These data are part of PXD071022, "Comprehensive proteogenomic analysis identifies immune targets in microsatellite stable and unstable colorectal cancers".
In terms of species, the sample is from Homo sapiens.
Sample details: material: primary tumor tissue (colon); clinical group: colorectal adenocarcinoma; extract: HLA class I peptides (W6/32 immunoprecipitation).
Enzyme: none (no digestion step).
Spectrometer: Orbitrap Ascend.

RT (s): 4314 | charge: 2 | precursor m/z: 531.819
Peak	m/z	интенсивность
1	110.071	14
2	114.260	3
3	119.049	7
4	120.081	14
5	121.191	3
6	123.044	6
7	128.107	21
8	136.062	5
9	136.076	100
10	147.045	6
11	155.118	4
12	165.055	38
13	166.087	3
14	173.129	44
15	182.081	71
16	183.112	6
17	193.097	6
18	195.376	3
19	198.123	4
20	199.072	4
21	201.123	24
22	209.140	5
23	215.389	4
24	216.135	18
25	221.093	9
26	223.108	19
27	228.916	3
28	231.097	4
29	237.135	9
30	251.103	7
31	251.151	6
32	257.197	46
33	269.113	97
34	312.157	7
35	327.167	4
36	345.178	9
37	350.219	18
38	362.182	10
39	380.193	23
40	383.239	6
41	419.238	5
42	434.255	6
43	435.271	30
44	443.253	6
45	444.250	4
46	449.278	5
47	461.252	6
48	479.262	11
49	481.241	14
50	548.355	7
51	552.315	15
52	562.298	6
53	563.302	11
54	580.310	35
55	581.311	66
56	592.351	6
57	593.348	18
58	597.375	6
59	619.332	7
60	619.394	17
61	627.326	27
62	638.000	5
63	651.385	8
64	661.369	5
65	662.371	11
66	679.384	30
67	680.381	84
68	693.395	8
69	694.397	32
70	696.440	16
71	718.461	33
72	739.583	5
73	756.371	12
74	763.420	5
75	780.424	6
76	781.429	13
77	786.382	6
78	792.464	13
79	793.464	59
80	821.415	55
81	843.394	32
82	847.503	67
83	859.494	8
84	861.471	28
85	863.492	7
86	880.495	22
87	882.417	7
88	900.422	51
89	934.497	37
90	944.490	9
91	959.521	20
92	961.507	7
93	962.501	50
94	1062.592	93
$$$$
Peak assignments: y1 166.09, y3 435.27, y4 548.36, y5 619.39, y6 718.46, y7 847.50, b2 216.14, b3 345.18, b4 444.25, b8(2+) 449.28, b2-18 198.12, b3-18 327.17, immonium F 120.08
Matches: {"SKEVAIRIF": "90%"}
PTMs: none | Molecular formula: C49H83N13O13 | Theoretical neutral mass: 1061.6233 Da | Explained intensity: 12% | Bond coverage: 6 of 8 | Source protein: Peroxisome proliferator-activated receptor gamma (PPARG, P37231) | Species: Homo sapiens | Residues whose order the peaks leave open: S1-K2, R7-I8